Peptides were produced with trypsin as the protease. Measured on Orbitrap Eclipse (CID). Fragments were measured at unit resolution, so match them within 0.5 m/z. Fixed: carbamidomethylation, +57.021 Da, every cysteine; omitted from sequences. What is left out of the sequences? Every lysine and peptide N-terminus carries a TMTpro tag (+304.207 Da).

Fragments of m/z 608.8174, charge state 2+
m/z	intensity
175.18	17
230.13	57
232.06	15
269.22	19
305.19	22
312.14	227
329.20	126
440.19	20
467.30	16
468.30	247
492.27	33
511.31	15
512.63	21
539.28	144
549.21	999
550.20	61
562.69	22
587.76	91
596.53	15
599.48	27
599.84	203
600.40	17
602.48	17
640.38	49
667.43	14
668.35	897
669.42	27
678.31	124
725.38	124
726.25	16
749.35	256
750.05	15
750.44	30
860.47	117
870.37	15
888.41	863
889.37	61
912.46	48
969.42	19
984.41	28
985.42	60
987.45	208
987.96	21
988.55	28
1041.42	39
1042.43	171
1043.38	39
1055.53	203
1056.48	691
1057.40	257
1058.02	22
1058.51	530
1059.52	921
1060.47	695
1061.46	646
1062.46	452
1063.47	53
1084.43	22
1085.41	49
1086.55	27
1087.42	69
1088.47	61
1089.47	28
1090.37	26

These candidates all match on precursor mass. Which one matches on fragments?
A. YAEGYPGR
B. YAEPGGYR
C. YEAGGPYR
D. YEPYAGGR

Option A.

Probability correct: 99%
Interpreted peaks: y1 (175.18); y3 (329.20); y4 (492.27); y5 (549.21); y6 (678.31); y7 (749.35); b1 (468.30); b2 (539.28); b3 (668.35); b4 (725.38); b5 (888.41); b6 (985.42); b7 (1042.43); y3-NH3 (312.14); b5-H2O (870.37); a2 (511.31); a3 (640.38); a5 (860.47); p-H2O(2+) (599.84); y5 isotope (550.20); b3 isotope (669.42); b4 isotope (726.25); b5 isotope (889.37); b7 isotope (1043.38)